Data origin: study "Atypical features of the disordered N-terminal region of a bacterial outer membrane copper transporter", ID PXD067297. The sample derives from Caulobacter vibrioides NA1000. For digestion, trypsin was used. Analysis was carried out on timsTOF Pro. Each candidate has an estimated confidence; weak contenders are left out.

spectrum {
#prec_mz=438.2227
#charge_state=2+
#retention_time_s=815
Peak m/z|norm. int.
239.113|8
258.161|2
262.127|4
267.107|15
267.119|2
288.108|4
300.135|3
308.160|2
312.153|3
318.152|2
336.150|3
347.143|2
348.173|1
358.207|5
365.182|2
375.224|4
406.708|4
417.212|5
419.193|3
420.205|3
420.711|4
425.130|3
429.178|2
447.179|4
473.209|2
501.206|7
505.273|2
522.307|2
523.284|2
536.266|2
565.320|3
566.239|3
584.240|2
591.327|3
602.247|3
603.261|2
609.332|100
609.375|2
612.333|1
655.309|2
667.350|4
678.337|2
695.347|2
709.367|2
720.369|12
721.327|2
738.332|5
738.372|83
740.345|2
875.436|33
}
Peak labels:
522.307: y4
609.332: y5
738.372: y6
267.107: b2
501.206: b4
602.247: b5
358.207: y3-NH3
505.273: y4-NH3
591.327: y5-H2O
720.369: y6-H2O
584.240: b5-H2O
239.113: a2
473.209: a4
875.436: parent
336.150: int. SFT
Best hit: HESFTVR - 99%
Mods: none
Chemical formula: C38H58N12O12
Share of listed intensity explained: 75%
Taxon: Caulobacter vibrioides
Observed mass: 874.431 Da
Cleavage: one end was not made by the enzyme